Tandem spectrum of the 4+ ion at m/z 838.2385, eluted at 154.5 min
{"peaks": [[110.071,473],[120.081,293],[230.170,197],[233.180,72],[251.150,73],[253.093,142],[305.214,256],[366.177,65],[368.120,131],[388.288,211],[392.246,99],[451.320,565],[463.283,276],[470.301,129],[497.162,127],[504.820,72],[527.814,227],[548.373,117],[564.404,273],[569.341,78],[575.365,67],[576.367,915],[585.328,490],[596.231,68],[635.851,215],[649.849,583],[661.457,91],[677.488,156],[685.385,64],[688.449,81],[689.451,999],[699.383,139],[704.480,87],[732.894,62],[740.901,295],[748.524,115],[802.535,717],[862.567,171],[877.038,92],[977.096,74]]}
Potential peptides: {"(+304.21)-SALILHDDEVTVTEDK(+304.21)INALIK(+304.21)": "firm, 99%"}
Mass error: -2.3 ppm
Bonds covered: 17 of 21
Protein match: Large ribosomal subunit protein P1 (Rplp1, P47955)
Taxon: Mus musculus
Peptide ends: one end was not made by the enzyme
Order taken from the database: T11-V12, T13-D15, K16-I17
Peaks accounted for: Imm-H 110.071, internal-LH 251.150, internal-HD 253.093, cleaved tag 305.214, internal-LHD 366.177, internal-HDD 368.120, b1 392.246, y1 451.320, b2 463.283, b6++ 470.301, internal-HDDE 497.162, b7++ 527.814, a3 548.373, y2 564.404, b3 576.367, b8++ 585.328, b9++ 649.849, a4 661.457, y3 677.488, b4 689.451, b10++ 699.383, y7++ 704.480, b11-H2O++ 740.901, y4 748.524, b5 802.535, y5 862.567, y10++ 877.038, y12++ 977.096

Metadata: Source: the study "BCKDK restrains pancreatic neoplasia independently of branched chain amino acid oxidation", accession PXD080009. The biological source of the sample is Mus musculus. Sample details: material: pancreas tissue; extract: phosphopeptide enrichment (Fe-NTA). The proteins had been digested by trypsin. Fragment spectra were generated by HCD and measured on Orbitrap Fusion Lumos.